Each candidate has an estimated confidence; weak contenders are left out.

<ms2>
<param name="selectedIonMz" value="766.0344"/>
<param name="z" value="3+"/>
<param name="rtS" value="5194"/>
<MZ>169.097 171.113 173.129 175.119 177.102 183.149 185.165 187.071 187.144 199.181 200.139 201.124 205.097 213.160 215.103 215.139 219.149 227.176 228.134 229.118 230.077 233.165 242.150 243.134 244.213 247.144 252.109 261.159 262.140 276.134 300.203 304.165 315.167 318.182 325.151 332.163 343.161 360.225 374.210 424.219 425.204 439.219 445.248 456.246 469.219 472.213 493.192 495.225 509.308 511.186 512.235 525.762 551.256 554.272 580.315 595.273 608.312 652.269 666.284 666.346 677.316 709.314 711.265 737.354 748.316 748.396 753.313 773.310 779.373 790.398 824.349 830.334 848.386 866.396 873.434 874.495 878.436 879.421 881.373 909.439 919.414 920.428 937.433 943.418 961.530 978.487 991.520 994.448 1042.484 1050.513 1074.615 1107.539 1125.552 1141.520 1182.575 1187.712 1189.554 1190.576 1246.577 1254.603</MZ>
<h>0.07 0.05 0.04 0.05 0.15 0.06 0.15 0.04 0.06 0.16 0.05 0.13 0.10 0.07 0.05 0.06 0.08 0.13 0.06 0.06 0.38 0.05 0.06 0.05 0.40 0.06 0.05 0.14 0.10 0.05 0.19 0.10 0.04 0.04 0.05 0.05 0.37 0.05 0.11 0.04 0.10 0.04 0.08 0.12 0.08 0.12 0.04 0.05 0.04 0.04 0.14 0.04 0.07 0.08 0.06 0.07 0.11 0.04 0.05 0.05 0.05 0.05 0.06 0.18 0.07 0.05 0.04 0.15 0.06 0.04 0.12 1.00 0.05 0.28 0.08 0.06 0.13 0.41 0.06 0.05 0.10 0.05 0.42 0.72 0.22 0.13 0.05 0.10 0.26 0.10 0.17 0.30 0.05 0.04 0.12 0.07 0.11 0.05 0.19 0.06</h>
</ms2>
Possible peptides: {"LLM[Oxidation]AYEEAIGFVIGNM[Oxidation]SYDK": "99%"}
Chemical formula: C103H158N22O33S2; Precursor error: +0.5 ppm; Protein match: Phosphoglucomutase/phosphomannomutase family protein (EHI_185280, C4M3Z6); Position in protein: 404-423; Species: Entamoeba histolytica; Neutral mass: 2295.081 Da
Peak assignments: 171.11 IG internal, 177.10 GF-CO internal, 185.17 VI-CO internal, 199.18 a2, 205.10 GF internal, 213.16 VI internal, 219.15 FV-CO internal, 227.18 b2, 242.15 AIG internal, 247.14 FV internal, 262.14 y2, 304.17 GFV internal, 318.18 IGF internal, 332.16 LM[Oxidation]A internal, 374.21 b3, 425.20 y3, 445.25 b4, 472.21 y8++, 493.19 AYEE internal, 495.23 LM[Oxidation]AY internal, 511.19 M[Oxidation]AYE internal, 512.24 y4, 580.32 a5, 595.27 y5-CH4SO, 608.31 b5, 709.31 y6-CH4SO, 737.35 b6, 773.31 y6, 830.33 y7, 848.39 b7-H2O, 866.40 b7, 873.43 b8-CH4SO, 879.42 y8-CH4SO, 909.44 a8, 919.41 b8-H2O, 937.43 b8, 943.42 y8, 978.49 y9-CH4SO, 1042.48 y9, 1050.51 b9, 1107.54 b10, 1125.55 y10-CH4SO, 1182.58 y11-CH4SO, 1189.55 y10, 1246.58 y11, 1254.60 b11

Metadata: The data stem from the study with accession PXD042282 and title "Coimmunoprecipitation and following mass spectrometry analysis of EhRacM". The specimen is from Entamoeba histolytica HM-1:IMSS. Conditions of this sample: strain: HM-1:IMSS; material: trophozoites; genotype: empty vector (pEhEx-HA mock); treatment: DSP crosslinking; medium: BIS medium; extract: anti-HA co-immunoprecipitation eluate. enzyme=trypsin. Data were collected on Orbitrap Fusion Lumos.